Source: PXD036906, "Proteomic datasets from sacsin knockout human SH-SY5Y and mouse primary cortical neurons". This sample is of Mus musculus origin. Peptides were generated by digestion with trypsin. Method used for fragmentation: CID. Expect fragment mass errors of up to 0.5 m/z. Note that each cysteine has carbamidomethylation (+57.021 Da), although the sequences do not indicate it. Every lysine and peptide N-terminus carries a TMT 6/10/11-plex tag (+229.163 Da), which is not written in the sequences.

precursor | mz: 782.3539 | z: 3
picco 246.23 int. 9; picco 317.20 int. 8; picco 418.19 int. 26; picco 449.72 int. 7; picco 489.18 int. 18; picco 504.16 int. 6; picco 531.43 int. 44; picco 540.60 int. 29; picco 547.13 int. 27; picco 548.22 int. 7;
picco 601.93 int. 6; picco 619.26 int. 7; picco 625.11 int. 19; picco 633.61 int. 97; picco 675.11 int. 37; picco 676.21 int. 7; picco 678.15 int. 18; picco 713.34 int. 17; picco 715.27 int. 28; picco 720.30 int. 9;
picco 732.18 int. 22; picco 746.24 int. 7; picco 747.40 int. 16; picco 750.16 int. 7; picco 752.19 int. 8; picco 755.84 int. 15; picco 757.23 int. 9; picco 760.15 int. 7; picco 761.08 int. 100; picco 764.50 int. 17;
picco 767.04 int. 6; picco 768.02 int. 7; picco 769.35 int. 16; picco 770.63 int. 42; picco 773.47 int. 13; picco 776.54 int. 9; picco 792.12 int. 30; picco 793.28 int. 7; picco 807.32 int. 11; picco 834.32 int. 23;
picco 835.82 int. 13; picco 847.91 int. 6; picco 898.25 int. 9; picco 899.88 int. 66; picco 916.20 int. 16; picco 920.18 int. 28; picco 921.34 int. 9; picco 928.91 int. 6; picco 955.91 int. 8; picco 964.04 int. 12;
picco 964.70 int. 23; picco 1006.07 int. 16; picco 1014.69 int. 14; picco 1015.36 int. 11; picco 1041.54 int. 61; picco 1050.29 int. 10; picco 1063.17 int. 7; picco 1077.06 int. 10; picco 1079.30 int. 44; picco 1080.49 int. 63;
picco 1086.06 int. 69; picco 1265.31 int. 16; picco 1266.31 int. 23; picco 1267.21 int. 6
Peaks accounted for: 246.23 is y2, 317.20 is y3, 418.19 is y4, 489.18 is b2, 540.60 is y9(2+), 547.13 is y5, 548.22 is y5+i, 633.61 is y10(2+) or b8(2+), 675.11 is b3, 676.21 is b3+i, 678.15 is y6, 713.34 is b9(2+), 715.27 is y11(2+), 732.18 is b4, 776.54 is prec-H2O(3+), 792.12 is y7, 793.28 is y7+i, 807.32 is y13(2+), 834.32 is b11(2+), 835.82 is y14(2+), 898.25 is b6-H2O, 899.88 is b12(2+), 916.20 is b6, 920.18 is y8, 921.34 is y8+i, 928.91 is y15(2+), 964.70 is b13(2+), 1014.69 is b14(2+), 1041.54 is b15-H2O(2+), 1050.29 is b15(2+), 1063.17 is y9-NH3, 1077.06 is b16-H2O(2+), 1079.30 is b7, 1080.49 is y9, 1086.06 is b16(2+), 1265.31 is b8, 1266.31 is y10, 1267.21 is y10+i
Peptide: CVWGPSYWCQNMETAAR
Certainty: 99%
Runners-up: none close
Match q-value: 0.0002
Source protein: Prosaposin (Psap, Q61207)
Location: 528-544
Measured neutral mass: 2344.040 Da
Order not shown by the fragments: C1-V2, P5-S6